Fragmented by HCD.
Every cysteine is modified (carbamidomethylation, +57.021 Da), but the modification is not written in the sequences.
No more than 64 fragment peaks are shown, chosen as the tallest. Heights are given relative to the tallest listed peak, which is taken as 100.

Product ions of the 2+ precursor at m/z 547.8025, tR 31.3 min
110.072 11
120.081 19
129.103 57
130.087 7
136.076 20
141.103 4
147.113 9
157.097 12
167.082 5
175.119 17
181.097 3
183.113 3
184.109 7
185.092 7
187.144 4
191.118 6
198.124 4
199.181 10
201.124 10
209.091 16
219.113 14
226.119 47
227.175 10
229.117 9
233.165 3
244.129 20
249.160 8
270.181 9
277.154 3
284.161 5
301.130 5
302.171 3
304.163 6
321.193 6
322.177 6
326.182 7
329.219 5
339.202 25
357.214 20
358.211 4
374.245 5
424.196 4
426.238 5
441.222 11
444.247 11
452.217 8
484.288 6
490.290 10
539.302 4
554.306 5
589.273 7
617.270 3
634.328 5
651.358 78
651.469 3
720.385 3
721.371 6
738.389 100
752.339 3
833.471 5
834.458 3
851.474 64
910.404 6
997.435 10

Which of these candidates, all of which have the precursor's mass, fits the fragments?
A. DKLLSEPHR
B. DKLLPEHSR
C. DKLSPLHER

Result: C, DKLSPLHER. Matched b and y ion counts: 7 for A, 7 for B and 13 for C.

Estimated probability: 99%
Marked peaks: {"110.072": "immonium H", "157.097": "internal-SP-CO", "167.082": "internal-SP-H2O", "175.119": "y1", "183.113": "internal-LS-H2O", "185.092": "internal-SP", "201.124": "internal-LS", "226.119": "b2-H2O", "244.129": "b2", "304.163": "y2", "326.182": "y5 2+", "329.219": "a3", "339.202": "b3-H2O", "357.214": "b3", "424.196": "y3-NH3", "426.238": "y7 2+", "441.222": "y3", "444.247": "b4", "490.290": "y8 2+", "554.306": "y4", "634.328": "y5-NH3", "651.358": "y5", "720.385": "y6-H2O", "721.371": "y6-NH3", "738.389": "y6", "833.471": "y7-H2O", "851.474": "y7"}